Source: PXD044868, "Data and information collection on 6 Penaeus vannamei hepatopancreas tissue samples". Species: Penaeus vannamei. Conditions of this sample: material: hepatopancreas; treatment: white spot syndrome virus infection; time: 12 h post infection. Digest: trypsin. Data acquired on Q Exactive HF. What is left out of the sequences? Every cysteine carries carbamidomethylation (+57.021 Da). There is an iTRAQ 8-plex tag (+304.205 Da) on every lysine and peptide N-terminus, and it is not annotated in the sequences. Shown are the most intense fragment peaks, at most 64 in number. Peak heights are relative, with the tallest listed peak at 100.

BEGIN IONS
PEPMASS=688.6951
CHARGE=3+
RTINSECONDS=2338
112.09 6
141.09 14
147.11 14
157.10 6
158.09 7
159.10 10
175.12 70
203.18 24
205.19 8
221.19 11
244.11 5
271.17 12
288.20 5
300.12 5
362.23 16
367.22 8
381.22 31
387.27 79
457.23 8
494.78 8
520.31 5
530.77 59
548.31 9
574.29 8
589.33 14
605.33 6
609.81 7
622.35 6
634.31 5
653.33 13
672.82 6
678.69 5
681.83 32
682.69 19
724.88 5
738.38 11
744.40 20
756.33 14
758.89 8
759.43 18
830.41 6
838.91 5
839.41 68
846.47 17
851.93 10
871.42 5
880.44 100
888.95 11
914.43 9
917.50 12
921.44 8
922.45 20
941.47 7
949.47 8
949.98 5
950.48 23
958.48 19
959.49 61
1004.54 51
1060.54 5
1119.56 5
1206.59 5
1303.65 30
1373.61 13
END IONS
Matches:
  GWGRPSDSASGISDVLR (0.99)
PTMs: only the fixed ones; Matched intensity: 69%; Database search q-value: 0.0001; Observed mass: 2063.063 Da; Termini: one end was not made by the enzyme
Explained peaks:
- y1, 175.12
- y2, 288.20
- y3, 387.27
- y5, 589.33
- y7, 759.43
- y8, 846.47
- y9, 917.50
- y10, 1004.54
- y11, 1119.56
- y12, 1206.59
- y13, 1303.65
- y15 2+, 758.89
- y16 2+, 851.93
- b2, 548.31
- b3, 605.33
- b4 2+, 381.22
- b7, 1060.54
- b7 2+, 530.77
- b8 2+, 574.29
- b9 2+, 609.81
- b10 2+, 653.33
- b11 2+, 681.83
- b12 2+, 738.38
- b14 2+, 839.41
- b15 2+, 888.95
- y1-NH3, 158.09
- y2-NH3, 271.17
- b4-NH3, 744.40
- b11-H2O 2+, 672.82
- b14-H2O 2+, 830.41
- b15-NH3 2+, 880.44
- a2, 520.31
- prec-H2O 3+, 682.69
- int(WG), 244.11
- int(PSD), 300.12
- imm(R-NH3), 112.09